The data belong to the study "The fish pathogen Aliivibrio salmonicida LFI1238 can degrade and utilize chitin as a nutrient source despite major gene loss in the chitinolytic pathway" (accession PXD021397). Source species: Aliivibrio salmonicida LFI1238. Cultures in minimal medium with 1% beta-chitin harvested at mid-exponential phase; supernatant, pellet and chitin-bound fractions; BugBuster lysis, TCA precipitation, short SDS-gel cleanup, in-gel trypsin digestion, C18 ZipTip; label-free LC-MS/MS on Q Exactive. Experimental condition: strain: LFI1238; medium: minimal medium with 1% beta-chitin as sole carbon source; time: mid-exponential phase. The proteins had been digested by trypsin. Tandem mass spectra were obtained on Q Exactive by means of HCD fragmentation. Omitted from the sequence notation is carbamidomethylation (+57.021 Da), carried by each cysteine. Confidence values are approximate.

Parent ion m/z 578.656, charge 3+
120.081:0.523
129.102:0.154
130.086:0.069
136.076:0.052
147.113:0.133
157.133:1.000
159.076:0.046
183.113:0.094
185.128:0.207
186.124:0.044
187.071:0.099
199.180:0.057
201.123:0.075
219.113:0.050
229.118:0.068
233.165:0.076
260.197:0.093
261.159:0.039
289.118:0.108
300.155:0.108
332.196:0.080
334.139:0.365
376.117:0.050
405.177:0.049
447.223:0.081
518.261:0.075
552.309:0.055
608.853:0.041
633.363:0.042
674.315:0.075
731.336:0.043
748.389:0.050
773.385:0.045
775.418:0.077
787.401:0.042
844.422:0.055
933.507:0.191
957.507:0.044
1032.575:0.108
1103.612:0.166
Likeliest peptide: AIDAFIAVGKDMEIIK (very strong, 99%)
Modifications: none
Matched intensity: 86%
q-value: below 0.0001
Source protein: 2-amino-3-ketobutyrate coenzyme A ligase (kbl, B6ESA3)
Organism: Aliivibrio salmonicida
Observed mass: 1732.946 Da
Order taken from the database: A1-I2, A4-F5, G9-K10, M12-I14
Annotation: y1 147.113 | y2 260.197 | y5 633.363 | y6 748.389 | y8 933.507 | y9 1032.575 | y10 1103.612 | y10^2 552.309 | y11^2 608.853 | y14^2 775.418 | b2 185.128 | b3 300.155 | b5 518.261 | y1-H2O 129.102 | y1-NH3 130.086 | a2 157.133 | int DA-CO 159.076 | int GK 186.124 | int DA 187.071 | int ID-CO 201.123 | int AF 219.113 | int ID 229.118 | int FI-CO 233.165 | int FI 261.159 | int AFI 332.196 | int DAF 334.139 | int DME 376.117 | int IDAF 447.223 | imm F 120.081